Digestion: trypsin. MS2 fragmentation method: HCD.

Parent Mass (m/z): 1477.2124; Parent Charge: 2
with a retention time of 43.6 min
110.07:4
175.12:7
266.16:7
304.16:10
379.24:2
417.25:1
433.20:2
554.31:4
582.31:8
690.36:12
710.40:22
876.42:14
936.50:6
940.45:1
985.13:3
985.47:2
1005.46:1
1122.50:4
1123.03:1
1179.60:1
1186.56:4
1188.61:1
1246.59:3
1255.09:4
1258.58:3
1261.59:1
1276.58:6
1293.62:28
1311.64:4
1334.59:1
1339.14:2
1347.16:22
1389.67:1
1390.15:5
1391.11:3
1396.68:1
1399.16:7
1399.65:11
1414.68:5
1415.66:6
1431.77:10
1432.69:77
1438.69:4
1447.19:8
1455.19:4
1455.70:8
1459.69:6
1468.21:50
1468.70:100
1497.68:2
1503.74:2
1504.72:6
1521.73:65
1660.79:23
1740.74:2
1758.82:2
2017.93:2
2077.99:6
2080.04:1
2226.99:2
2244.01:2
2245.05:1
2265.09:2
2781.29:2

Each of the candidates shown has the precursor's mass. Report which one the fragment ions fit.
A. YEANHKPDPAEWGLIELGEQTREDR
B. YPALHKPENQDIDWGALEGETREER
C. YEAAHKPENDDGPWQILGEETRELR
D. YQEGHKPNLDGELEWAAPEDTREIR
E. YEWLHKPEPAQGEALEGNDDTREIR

B, i.e. YPALHKPENQDIDWGALEGETREER. Tally of matched b and y ions: 2 for A, 23 for B, 3 for C, 3 for D and 3 for E.

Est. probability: 0.99
Labelled peaks:
1468.70,prec-17(2+)
1432.69,y12
1521.73,b13
1468.21,prec-18(2+)
1293.62,b11
1660.79,y14
1347.16,y23(2+)
710.40,b6
876.42,y7
690.36,y5
304.16,y2
582.31,b5
175.12,y1
266.16,int. HK
936.50,b8
1276.58,b11-17
1415.66,y12-17
2077.99,b18
1504.72,b13-17
1390.15,b24(2+)
1414.68,y12-18
1255.09,y21(2+)
110.07,immonium H
1186.56,y20(2+)
1311.64,y22(2+)
1122.50,y19(2+)
554.31,a5
1246.59,y11
1503.74,b13-18
2226.99,y19-17
2244.01,y19
379.24,int. LHK
433.20,y3
2017.93,y17
1758.82,y15-17
1005.46,y8
1389.67,b12-17